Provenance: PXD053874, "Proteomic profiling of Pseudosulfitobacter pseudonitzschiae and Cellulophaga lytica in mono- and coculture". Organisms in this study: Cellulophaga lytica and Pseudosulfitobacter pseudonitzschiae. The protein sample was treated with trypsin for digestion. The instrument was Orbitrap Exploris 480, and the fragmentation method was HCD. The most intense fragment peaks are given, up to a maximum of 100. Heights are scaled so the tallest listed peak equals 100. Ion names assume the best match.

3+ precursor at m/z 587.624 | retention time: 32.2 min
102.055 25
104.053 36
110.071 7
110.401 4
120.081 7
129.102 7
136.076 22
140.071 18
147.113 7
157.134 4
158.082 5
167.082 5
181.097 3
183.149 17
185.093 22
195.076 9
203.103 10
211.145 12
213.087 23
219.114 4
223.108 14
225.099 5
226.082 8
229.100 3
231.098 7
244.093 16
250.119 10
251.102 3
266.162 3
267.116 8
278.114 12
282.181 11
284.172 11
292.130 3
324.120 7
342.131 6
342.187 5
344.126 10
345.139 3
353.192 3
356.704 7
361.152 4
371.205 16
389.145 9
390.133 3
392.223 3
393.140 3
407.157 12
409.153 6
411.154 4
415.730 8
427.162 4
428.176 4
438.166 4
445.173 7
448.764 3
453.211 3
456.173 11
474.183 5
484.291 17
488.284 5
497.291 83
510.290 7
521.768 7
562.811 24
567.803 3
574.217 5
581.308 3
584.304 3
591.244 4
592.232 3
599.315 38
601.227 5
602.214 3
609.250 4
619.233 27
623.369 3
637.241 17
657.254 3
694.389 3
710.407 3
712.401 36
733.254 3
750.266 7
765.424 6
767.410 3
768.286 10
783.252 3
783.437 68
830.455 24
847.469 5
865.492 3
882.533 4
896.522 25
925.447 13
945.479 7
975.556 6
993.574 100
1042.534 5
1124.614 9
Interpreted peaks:
* 147.113 = y(1) +K
* 284.172 = y(2) +H
* 371.205 = y(3) +S
* 484.291 = y(4) +I
* 599.315 = y(5) +D
* 712.401 = y(6) +L
* 356.704 = y(6) 2+
* 783.437 = y(7) +A
* 392.223 = y(7) 2+
* 896.522 = y(8) +L
* 448.764 = y(8) 2+
* 993.574 = y(9) +P
* 497.291 = y(9) 2+
* 1124.614 = y(10) +M
* 562.811 = y(10) 2+
* 231.098 = b(2) +ET
* 474.183 = b(4) +EN
* 768.286 = b(6) +YM
* 129.102 = y(1)-H2O
* 266.162 = y(2)-H2O
* 353.192 = y(3)-H2O
* 581.308 = y(5)-H2O
* 694.389 = y(6)-H2O
* 765.424 = y(7)-H2O
* 975.556 = y(9)-H2O
* 488.284 = y(9)-H2O 2+
* 213.087 = b(2)-H2O
* 342.131 = b(3)-H2O
* 456.173 = b(4)-H2O
* 619.233 = b(5)-H2O
* 102.055 = a(1)
* 203.103 = a(2)
* 183.149 = internal PL-CO
* 211.145 = internal PL
* 225.099 = internal SH
* 226.082 = internal EN-H2O
* 229.100 = internal MP
* 244.093 = internal EN
* 250.119 = internal NY-CO
* 278.114 = internal NY
* 282.181 = internal PLA
* 342.187 = internal MPL
* 345.139 = internal TEN
* 389.145 = internal ENY-H2O
* 407.157 = internal ENY
* 409.153 = internal NYM
* 453.211 = internal DISH
* 510.290 = internal PLALD
* 104.053 = imm(M)
* 110.071 = imm(H)
* 136.076 = imm(Y)
Sequence: ETENYMPLALDISHK
Estimated probability: 99%
Chemical formula: C77H121N19O26S
Explained intensity: 73%
Bond coverage: 12 of 14
From protein: S-adenosylmethionine synthase (metK, F0RD84)
Species: Cellulophaga lytica